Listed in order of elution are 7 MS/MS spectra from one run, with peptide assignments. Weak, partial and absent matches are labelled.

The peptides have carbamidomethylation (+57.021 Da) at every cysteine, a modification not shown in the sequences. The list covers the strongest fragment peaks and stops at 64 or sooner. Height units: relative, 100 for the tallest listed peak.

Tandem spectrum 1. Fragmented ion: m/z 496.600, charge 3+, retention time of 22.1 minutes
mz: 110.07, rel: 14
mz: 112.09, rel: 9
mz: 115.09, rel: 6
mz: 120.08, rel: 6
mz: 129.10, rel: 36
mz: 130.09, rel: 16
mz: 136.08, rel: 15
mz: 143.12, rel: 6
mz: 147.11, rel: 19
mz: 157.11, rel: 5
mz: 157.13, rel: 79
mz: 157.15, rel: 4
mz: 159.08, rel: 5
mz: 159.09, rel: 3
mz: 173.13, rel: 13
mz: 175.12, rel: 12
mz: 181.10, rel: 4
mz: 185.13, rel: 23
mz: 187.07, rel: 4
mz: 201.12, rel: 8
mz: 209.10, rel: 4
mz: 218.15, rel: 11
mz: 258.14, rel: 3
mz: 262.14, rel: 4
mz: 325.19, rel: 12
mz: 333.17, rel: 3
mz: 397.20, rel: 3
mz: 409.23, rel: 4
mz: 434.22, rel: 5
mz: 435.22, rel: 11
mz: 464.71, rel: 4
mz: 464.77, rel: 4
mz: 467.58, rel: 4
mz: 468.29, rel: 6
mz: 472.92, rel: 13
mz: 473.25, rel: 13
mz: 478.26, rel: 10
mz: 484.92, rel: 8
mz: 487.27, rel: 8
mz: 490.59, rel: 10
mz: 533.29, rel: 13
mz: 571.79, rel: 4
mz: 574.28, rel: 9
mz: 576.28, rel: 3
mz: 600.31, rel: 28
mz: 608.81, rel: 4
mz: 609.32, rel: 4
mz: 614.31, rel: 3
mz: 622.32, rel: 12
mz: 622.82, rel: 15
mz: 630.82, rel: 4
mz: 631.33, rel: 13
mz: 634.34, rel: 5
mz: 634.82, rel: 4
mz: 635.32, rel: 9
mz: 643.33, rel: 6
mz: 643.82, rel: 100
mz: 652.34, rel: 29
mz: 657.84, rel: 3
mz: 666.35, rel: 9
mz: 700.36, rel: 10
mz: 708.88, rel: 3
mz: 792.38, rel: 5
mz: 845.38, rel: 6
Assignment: ALSGGQ(+0.98)RQRVAMGR [90%]
Elemental formula: C59H106N24O19S
Residues whose order the peaks leave open: G4-Q6, Q8-R9, A11-G13
Annotation:
ion	m/z
y1	175.12
y4	434.22
y5	533.29
y7 2+	409.23
y8 2+	487.27
y11 2+	608.81
y12 2+	652.34
y12 3+	435.22
y13 2+	708.88
y13 3+	472.92
b2	185.13
b9 2+	478.26
y1-H2O	157.11
y10-NH3 2+	571.79
y11-NH3 2+	600.31
y12-H2O 2+	643.33
y12-NH3 2+	643.82
y13-NH3 2+	700.36
a2	157.13
precursor-H2O 3+	490.59
int. GQ(+0.98)-CO	159.08
int. LS-CO	173.13
int. GQ(+0.98)	187.07
int. LS	201.12
int. LSG	258.14
Imm-R-NH3	112.09
y13 3+ iso1	473.25

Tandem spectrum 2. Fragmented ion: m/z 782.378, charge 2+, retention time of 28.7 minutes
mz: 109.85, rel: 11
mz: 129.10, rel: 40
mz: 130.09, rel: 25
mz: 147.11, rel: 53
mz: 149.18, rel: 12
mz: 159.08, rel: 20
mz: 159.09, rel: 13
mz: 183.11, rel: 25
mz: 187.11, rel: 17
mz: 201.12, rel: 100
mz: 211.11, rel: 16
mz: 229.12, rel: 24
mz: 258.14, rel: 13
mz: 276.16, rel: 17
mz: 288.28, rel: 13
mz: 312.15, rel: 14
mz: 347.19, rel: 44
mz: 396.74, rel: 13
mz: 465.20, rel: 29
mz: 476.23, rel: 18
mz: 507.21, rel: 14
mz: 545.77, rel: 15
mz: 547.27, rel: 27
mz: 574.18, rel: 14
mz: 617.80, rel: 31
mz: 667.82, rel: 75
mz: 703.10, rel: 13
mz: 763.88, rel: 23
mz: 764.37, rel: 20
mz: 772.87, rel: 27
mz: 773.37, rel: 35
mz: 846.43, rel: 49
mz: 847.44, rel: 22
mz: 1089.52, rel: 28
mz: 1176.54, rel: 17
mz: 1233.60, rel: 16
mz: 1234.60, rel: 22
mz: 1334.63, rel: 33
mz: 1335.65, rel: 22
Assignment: EVTGSGWGNKAEAEK at M+1 [99%]
Elemental formula: C66H103N19O25
Residues whose order the peaks leave open: E1-V2, T3-S5, G6-W7, G8-K10
Annotation:
ion	m/z
y1	147.11
y2	276.16
y3	347.19
y4	476.23
y5	547.27
y8	846.43
y10	1089.52
y13	1334.63
y13 2+	667.82
b2	229.12
y1-H2O	129.10
y1-NH3	130.09
y2-H2O	258.14
b2-H2O	211.11
b3-H2O	312.15
a2	201.12
precursor-H2O 2+	772.87
precursor-NH3 2+	773.37
int. TG	159.08
Imm-W	159.09

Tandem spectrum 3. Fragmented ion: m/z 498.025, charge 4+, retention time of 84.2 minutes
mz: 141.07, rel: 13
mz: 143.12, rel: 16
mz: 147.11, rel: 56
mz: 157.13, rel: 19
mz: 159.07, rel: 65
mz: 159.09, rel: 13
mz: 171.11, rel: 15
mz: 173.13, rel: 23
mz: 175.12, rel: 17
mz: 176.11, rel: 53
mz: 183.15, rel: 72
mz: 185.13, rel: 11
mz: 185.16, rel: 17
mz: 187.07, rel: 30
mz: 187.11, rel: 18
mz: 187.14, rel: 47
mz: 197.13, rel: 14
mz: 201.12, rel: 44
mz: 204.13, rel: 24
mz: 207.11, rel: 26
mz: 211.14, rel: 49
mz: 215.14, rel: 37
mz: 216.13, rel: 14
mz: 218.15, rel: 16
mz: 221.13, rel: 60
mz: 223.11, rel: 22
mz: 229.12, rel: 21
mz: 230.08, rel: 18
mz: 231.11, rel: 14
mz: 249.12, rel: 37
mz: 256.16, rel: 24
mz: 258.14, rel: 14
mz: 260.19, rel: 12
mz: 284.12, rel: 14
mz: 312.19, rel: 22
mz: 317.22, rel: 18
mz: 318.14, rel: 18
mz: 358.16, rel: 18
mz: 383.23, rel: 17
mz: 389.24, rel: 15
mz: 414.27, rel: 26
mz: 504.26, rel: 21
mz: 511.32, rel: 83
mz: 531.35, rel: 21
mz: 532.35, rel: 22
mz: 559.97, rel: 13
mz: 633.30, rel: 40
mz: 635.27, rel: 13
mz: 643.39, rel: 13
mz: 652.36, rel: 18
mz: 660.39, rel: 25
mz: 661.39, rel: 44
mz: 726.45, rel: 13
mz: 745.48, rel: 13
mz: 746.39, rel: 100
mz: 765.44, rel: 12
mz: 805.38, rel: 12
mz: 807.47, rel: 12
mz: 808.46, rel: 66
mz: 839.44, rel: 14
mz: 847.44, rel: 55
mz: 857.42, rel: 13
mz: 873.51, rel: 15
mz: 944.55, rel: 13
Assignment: PLTPADVHN(+0.98)VAFSKPPIGK [85%]
Elemental formula: C92H145N23O26
Residues whose order the peaks leave open: P1-L2, P4-V10, S13-K14
Annotation:
ion	m/z
y1	147.11
y2	204.13
y3	317.22
y4	414.27
y5	511.32
y5 2+	256.16
y7	726.45
y8	873.51
y9	944.55
y16 2+	839.44
y16 3+	559.97
b2	211.14
b3	312.19
y2-NH3	187.11
a2	183.15
int. PAD	284.12
int. LTPA	383.23

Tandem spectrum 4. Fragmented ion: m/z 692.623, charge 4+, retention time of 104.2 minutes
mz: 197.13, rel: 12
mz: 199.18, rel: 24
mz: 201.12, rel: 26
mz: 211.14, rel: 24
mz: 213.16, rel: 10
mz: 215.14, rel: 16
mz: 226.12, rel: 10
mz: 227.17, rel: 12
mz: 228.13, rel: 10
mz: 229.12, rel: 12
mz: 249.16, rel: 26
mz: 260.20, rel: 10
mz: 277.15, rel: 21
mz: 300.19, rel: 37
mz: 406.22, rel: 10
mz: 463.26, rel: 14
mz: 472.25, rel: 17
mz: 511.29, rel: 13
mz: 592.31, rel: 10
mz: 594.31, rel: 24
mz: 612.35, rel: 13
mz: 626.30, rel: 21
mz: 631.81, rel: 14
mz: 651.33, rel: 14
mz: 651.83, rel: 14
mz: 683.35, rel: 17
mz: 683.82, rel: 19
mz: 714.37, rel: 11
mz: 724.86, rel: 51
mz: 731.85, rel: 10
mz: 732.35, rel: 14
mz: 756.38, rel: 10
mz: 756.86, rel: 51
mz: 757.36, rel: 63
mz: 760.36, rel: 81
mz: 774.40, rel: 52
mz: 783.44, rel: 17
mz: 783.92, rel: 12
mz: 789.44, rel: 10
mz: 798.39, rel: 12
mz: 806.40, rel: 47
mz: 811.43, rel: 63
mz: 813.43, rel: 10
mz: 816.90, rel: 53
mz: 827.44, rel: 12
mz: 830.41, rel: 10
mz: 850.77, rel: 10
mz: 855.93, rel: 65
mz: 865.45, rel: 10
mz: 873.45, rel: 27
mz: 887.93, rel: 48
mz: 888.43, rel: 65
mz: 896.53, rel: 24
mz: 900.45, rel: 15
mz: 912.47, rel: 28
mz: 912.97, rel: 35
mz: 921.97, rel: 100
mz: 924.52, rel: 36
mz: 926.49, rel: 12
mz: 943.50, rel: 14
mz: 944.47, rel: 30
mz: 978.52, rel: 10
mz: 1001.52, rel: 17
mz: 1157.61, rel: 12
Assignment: ARPSVTAQLPLLGAEGFDAVENQARR at M+1 [90%]
Elemental formula: C119H196N38O38
Residues whose order the peaks leave open: A1-V5, A7-Q8, A14-E15, G16-D18, A19-R26
Annotation:
ion	m/z
y8	943.50
y8 2+	472.25
y11 2+	631.81
y13 2+	731.85
y14 2+	760.36
y15 2+	816.90
y16 2+	873.45
y17 2+	921.97
y18 2+	978.52
b5	511.29
b6	612.35
b8	811.43
b8 2+	406.22
b9	924.52
b18 2+	912.47
y17-H2O 2+	912.97
a8	783.44
a9	896.53
y13 2+ iso1	732.35

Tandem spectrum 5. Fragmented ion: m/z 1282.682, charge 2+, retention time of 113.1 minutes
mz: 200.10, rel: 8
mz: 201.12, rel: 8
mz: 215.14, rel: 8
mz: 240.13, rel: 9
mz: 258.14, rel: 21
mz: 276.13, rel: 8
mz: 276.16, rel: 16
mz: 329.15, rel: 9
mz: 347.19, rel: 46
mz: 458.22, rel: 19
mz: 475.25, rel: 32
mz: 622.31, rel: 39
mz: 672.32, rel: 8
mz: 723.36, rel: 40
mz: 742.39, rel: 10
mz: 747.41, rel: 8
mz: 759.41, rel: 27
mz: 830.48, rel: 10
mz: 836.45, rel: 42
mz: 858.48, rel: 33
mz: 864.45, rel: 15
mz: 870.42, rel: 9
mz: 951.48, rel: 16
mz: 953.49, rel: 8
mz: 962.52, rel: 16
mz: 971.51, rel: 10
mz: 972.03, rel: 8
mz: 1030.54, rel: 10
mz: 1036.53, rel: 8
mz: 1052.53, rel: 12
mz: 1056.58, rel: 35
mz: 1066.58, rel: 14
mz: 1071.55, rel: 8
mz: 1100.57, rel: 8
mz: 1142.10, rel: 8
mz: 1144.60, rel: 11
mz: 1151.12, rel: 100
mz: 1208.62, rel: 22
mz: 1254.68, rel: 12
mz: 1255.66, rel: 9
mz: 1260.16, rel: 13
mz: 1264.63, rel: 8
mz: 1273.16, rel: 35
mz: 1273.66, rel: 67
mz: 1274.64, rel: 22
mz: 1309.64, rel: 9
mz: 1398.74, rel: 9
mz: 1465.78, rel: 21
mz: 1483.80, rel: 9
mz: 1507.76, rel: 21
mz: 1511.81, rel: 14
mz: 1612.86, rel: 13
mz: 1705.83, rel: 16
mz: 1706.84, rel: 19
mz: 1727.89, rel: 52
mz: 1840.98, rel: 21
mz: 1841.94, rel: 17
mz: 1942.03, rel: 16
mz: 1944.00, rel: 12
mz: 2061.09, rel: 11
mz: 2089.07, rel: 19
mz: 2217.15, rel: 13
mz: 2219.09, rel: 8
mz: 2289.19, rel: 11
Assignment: FDGLAVRVPTPTGSLTDLTFQAEK at M+1 [99%]
Elemental formula: C115H183N29O37
Residues whose order the peaks leave open: G3-A5, V6-R7, P9-T10, P11-T12, G13-S14, E23-K24
Annotation:
ion	m/z
y2	276.16
y3	347.19
y4	475.25
y5	622.31
y6	723.36
y7	836.45
y8	951.48
y9	1052.53
y12	1309.64
y14	1507.76
y16	1705.83
y19 2+	1030.54
y22 2+	1151.12
y23 2+	1208.62
b7	759.41
b8	858.48
b10	1056.58
b12	1254.68
b14	1398.74
b15	1511.81
b16	1612.86
b17	1727.89
b17 2+	864.45
b18	1840.98
b19	1942.03
b19 2+	971.51
b20	2089.07
b21	2217.15
b22 2+	1144.60
y2-H2O	258.14
y4-NH3	458.22
y18-NH3	1944.00
y18-H2O 2+	972.03
y22-H2O 2+	1142.10
b7-NH3	742.39
b15-H2O 2+	747.41
b19-H2O 2+	962.52
b20-NH3 2+	1036.53
b21-NH3 2+	1100.57
a8	830.48
a20	2061.09
precursor-H2O 2+	1273.16
precursor-NH3 2+	1273.66
int. QA	200.10
int. SL	201.12
int. LT	215.14
int. QAE	329.15
y16 iso1	1706.84

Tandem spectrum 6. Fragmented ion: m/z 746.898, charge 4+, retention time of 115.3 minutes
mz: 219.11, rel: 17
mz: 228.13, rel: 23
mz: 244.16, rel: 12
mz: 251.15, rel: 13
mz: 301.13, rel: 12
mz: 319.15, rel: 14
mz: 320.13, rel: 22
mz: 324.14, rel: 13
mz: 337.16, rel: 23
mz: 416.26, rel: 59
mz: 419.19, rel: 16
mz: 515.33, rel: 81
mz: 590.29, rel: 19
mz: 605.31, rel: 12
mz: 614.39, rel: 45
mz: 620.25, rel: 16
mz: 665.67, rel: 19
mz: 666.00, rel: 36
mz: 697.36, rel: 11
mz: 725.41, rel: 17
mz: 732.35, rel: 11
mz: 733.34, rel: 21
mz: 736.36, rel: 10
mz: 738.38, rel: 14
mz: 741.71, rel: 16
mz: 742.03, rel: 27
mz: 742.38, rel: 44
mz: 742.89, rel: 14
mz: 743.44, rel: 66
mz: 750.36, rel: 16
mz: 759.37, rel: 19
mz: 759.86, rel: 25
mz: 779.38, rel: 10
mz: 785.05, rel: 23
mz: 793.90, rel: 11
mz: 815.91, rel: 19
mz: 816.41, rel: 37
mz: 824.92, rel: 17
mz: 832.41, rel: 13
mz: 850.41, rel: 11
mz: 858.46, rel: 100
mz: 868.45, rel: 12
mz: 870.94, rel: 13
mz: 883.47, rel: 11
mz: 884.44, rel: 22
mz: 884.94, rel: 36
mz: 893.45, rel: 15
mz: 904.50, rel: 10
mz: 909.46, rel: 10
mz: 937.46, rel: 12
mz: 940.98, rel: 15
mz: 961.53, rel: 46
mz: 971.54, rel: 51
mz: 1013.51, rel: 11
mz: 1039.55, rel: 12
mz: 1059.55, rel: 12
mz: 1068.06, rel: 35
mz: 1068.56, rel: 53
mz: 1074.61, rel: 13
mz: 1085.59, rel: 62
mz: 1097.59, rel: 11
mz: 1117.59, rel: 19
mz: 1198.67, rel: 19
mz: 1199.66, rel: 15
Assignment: QAHWNIVGPNFRDLHLNLDEVVGIAR at M+1 [99%]
Elemental formula: C134H207N41O37
Residues whose order the peaks leave open: Q1-H3, W4-I6, P9-L14, G23-R26
Annotation:
ion	m/z
y4	416.26
y5	515.33
y6	614.39
y7	743.44
y8	858.46
y9	971.54
y10	1085.59
y11	1198.67
y18 2+	1039.55
y19 2+	1068.06
y20 2+	1117.59
b3	337.16
b6	750.36
b14 2+	824.92
b15 2+	893.45
y10-NH3	1068.56
y19-NH3 2+	1059.55
b3-NH3	320.13
b5-NH3	620.25
b6-H2O	732.35
b6-NH3	733.34
b7-NH3	832.41
b13-H2O 2+	759.37
b13-NH3 2+	759.86
b14-H2O 2+	815.91
b14-NH3 2+	816.41
b15-H2O 2+	884.44
b15-NH3 2+	884.94
b16-H2O 2+	940.98
int. NI	228.13
int. LH	251.15
int. WN	301.13
int. HW	324.14

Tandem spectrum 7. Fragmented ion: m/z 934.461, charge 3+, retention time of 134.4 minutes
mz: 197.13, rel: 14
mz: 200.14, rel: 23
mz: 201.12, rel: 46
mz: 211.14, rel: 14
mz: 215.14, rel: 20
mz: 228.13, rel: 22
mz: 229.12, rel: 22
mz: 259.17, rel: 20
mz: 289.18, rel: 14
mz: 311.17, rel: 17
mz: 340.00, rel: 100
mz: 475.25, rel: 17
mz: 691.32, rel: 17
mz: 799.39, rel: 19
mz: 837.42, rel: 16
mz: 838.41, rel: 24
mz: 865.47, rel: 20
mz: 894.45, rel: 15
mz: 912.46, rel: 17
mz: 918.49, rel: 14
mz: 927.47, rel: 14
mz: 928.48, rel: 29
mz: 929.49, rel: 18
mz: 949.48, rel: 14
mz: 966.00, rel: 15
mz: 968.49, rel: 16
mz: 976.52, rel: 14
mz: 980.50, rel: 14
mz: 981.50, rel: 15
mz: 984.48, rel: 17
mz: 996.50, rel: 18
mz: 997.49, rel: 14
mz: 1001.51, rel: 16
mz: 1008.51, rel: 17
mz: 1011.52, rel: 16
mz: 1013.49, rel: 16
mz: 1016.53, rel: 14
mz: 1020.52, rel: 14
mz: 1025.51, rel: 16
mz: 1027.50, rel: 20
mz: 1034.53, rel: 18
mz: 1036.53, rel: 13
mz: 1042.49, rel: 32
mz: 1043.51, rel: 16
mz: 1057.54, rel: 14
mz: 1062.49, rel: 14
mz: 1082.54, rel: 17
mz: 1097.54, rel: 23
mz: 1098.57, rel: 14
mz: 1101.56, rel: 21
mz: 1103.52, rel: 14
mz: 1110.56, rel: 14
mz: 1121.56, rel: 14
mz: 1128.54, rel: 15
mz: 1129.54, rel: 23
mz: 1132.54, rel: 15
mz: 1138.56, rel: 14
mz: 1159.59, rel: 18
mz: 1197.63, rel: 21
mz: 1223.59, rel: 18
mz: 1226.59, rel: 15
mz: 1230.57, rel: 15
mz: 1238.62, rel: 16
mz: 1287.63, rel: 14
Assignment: NLTWGDLDVDIVVESTGFFTDAN(+0.98)AAK at M+2 [50%]
Annotation:
ion	m/z
y3	289.18
y5	475.25
y7	691.32
y8	838.41
y10	1042.49
y12	1230.57
b2	228.13
b10	1129.54
y2-NH3	201.12
b3-H2O	311.17
a2	200.14

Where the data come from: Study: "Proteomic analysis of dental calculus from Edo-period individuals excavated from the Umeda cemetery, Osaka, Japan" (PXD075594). Palaeoproteomic analysis of dental calculus from premodern commoners buried in an urban cemetery, used to identify dietary proteins and assess the accessibility of food items. Calculus from each individual was extracted separately, and EDTA and pellet fractions were analysed by LC-MS/MS alongside bone collagen stable isotope analysis. Recorded for this sample: organism: Homo sapiens; material: dental calculus (archaeological). Proteins were cut into peptides with trypsin. Setup: Q Exactive Plus, HCD.